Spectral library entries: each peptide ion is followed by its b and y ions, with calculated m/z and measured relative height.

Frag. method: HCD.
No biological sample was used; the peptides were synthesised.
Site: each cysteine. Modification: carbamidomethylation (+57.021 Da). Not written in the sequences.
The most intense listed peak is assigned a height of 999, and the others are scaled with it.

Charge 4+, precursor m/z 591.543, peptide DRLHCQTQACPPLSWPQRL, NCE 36
132.102	221	y1
257.161	166	y4^2
288.203	57	y2
347.163	59	b8^3
370.842	53	b9^3
385.219	28	b3
405.687	72	b6^2
416.262	92	y3
456.211	124	b7^2
513.314	999	y4
520.241	491	b8^2
522.278	123	b4
555.759	757	b9^2
635.774	589	b10^2
682.309	51	b5
684.301	76	b11^2
699.394	207	y5
786.426	607	y6
810.368	59	b6
899.510	118	y7
911.415	55	b7
996.562	103	y8
1110.511	60	b9
1270.542	77	b10

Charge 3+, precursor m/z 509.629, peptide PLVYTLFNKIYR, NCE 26
175.119	56	y1
211.144	387	b2
310.213	74	b3
338.182	78	y2
347.206	26	y5^2
420.740	64	y6^2
451.266	117	y3
477.282	71	y7^2
527.806	95	y8^2
574.324	50	b5
579.361	68	y4
609.338	478	y9^2
658.872	999	y10^2
687.408	44	b6
693.404	107	y5
715.414	409	y11^2
834.476	39	b7
840.473	103	y6
1217.668	31	y9

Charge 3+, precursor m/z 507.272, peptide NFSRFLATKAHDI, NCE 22
132.102	179	y1
247.129	143	y2
262.119	134	b2
326.664	36	b5^2
342.687	96	y6^2
378.206	134	y7^2
383.206	85	b6^2
455.225	104	y4
583.320	59	y5
629.849	999	y11^2
637.344	294	b11^2
652.320	66	b5
684.367	96	y6
694.857	217	b12^2
703.383	241	y12^2
755.405	160	y7
765.404	58	b6
836.441	57	b7

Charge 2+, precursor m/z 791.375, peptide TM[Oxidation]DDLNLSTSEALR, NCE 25
175.119	104	y1
249.090	298	b2
288.203	69	y2
359.240	104	y3
364.117	118	b3
479.144	271	b4
488.283	69	y4
575.315	176	y5
592.228	203	b5
676.362	275	y6
706.271	149	b6
740.851	44	y13^2
763.394	999	y7
819.355	227	b7
876.479	435	y8
906.387	35	b8
990.521	559	y9
1007.435	22	b9
1103.605	186	y10
1218.632	117	y11
1333.659	470	y12
1407.631	14	b13

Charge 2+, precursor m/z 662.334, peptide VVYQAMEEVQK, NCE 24
147.113	97	y1
199.144	483	b2
275.171	50	y2
362.207	77	b3
374.240	63	y3
481.734	44	y8^2
490.266	81	b4
503.282	84	y4
561.303	107	b5
563.266	633	y9^2
632.325	135	y5
763.365	368	y6
834.403	942	y7
950.429	31	b8
962.461	401	y8
1125.525	999	y9
1224.593	59	y10

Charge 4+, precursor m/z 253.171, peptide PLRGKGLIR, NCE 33
175.119	999	y1
201.147	22	y3^2
211.144	82	b2
212.637	15	b4^2
267.180	15	y7^3
288.203	874	y2
304.875	18	y8^3
305.195	18	b6^2
400.267	18	y7^2
401.287	140	y3
424.267	19	b4
458.309	283	y4
609.383	25	b6
643.425	21	y6

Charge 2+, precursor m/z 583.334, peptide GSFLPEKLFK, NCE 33
145.061	28	b2
147.113	81	y1
292.129	286	b3
294.181	86	y2
381.231	183	y6^2
405.213	34	b4
407.265	94	y3
437.773	65	y7^2
502.266	19	b5
511.308	13	y8^2
535.360	107	y4
554.824	13	y9^2
631.309	3	b6
664.403	47	y5
759.404	8	b7
761.456	999	y6
872.488	31	b8
874.540	116	y7
1019.556	13	b9
1021.608	25	y8

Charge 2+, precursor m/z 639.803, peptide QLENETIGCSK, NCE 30
147.113	301	y1
234.145	338	y2
242.150	308	b2
371.193	182	b3
394.175	286	y3
451.197	999	y4
564.281	693	y5
665.329	600	y6
794.371	337	y7
908.414	647	y8
1037.457	954	y9

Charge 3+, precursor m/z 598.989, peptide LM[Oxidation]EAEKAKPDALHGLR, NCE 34
175.119	200	y1
241.645	131	y4^2
261.127	184	b2
288.203	16	y2
298.187	30	y5^2
333.706	79	y6^2
345.224	221	y3
390.169	93	b3
391.219	27	y7^2
439.746	403	y8^2
459.242	27	b8^2
461.206	39	b4
482.283	390	y4
503.793	87	y9^2
539.312	55	y10^2
565.282	14	b10^2
595.367	135	y5
600.800	16	b11^2
603.359	187	y11^2
666.405	363	y6
667.881	115	y12^2
703.399	234	y13^2
754.382	13	b14^2
767.920	380	y14^2
781.432	159	y7
789.381	50	b7
841.438	98	y15^2
878.484	999	y8
917.476	30	b8
1006.579	158	y9
1077.616	172	y10
1205.711	22	y11
1334.754	15	y12

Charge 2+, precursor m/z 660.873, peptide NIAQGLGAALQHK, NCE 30
147.113	116	y1
228.134	999	b2
284.172	226	y2
299.171	492	b3
362.709	13	y7^2
412.230	98	y3
427.230	56	b4
447.761	59	y9^2
484.251	92	b5
511.791	59	y10^2
525.314	141	y4
547.309	390	y11^2
596.352	200	y5
603.851	50	y12^2
667.389	125	y6
724.410	719	y7
796.431	14	b9
837.494	211	y8
894.516	881	y9
1022.574	275	y10
1093.611	798	y11

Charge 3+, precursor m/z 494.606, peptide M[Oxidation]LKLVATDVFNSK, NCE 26
147.113	36	y1
234.145	79	y2
248.132	18	y4^2
261.127	45	b2
297.666	68	y5^2
301.191	19	b5^2
336.709	67	b6^2
348.188	134	y3
355.179	10	y6^2
387.233	81	b7^2
389.222	16	b3
405.703	176	y7^2
444.747	205	b8^2
494.281	144	b9^2
495.256	999	y4
502.306	167	b4
594.325	534	y5
601.374	341	b5
611.346	48	y11^2
672.411	396	b6
709.352	738	y6
773.459	44	b7
810.399	394	y7
881.436	120	y8
888.486	289	b8

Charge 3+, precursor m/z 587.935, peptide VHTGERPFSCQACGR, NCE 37
175.119	64	y1
232.140	26	y2
237.135	453	b2
338.182	12	b3
392.171	31	y3
463.208	56	y4
541.729	45	y9^2
591.267	44	y5
619.779	65	y10^2
684.301	9	y11^2
712.812	306	y12^2
751.297	51	y6
763.335	999	y13^2
831.865	46	y14^2
838.329	89	y7
985.398	28	y8
1082.451	242	y9

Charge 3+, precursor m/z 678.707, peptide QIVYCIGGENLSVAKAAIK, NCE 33
147.113	306	y1
242.150	557	b2
260.197	189	y2
331.234	130	y3
341.218	237	b3
350.739	24	y7^2
394.255	92	y8^2
402.271	273	y4
450.797	38	y9^2
504.282	108	b4
507.819	82	y10^2
530.366	240	y5
572.340	29	y11^2
600.851	150	y12^2
601.403	440	y6
629.362	598	y13^2
664.312	72	b5
685.904	406	y14^2
700.472	340	y7
765.919	473	y15^2
787.504	999	y8
847.451	333	y16^2
896.985	184	y17^2
900.588	250	y9
1014.631	259	y10
1143.673	89	y11
1200.695	178	y12
1257.716	705	y13
1370.800	143	y14